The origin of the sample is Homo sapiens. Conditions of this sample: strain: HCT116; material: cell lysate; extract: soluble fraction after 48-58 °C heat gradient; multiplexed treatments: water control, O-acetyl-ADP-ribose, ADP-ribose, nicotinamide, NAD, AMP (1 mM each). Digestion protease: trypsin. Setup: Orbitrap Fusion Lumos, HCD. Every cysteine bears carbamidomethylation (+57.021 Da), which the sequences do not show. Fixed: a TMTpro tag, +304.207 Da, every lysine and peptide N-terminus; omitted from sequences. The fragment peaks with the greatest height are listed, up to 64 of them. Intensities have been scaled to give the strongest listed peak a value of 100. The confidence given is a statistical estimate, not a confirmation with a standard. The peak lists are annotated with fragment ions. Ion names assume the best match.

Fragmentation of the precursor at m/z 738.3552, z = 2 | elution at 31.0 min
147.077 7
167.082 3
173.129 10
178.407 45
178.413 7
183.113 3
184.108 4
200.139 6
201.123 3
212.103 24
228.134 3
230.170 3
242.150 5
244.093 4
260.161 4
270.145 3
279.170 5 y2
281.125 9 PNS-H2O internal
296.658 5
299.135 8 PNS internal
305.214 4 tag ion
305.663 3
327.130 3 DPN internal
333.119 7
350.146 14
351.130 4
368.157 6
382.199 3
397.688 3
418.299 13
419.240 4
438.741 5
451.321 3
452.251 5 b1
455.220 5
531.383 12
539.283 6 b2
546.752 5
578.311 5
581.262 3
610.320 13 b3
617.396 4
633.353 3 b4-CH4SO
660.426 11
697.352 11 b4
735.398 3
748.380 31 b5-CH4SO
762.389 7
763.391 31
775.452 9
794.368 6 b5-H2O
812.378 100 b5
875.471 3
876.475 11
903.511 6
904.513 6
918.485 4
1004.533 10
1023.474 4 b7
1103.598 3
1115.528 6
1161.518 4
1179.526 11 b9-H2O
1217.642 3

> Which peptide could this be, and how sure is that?
- M(ox)SASDPNSSIF (prob. 0.99)

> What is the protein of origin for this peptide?
Tryptophan--tRNA ligase, cytoplasmic (WARS1, P23381), residues 350 to 360.